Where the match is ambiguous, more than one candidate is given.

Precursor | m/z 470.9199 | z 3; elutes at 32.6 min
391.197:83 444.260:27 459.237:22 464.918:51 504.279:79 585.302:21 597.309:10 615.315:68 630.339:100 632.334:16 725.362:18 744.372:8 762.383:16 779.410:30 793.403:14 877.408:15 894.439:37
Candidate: QLFKDFQISER, probability 0.99
Mods: none; Share of listed intensity explained: 68%; Cleavages seen: 6 of 10; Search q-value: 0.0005; Stretches of unproven order: Q1-L2, F3-K4, S9-R11
Interpreted peaks: y3+ at 391.197 | precursor-H2O+++ at 464.918 | y4+ at 504.279 | y9++ at 585.302 | b5-NH3+ at 615.315 | b5+ at 632.334 | b6-NH3+ at 762.383 | b6+ at 779.410 | y7-NH3+ at 877.408 | y7+ at 894.439

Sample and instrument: Sample organism: Arabidopsis thaliana. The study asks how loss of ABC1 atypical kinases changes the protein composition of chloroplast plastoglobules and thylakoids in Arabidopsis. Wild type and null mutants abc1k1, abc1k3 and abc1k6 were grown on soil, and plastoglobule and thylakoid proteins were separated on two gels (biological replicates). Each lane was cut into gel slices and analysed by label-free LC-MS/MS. Sample conditions: strain: Col-0; time: 2.5 weeks growth; medium: soil, 16 hour photoperiod. Proteins were cut into peptides with trypsin. MS instrument: Q Exactive.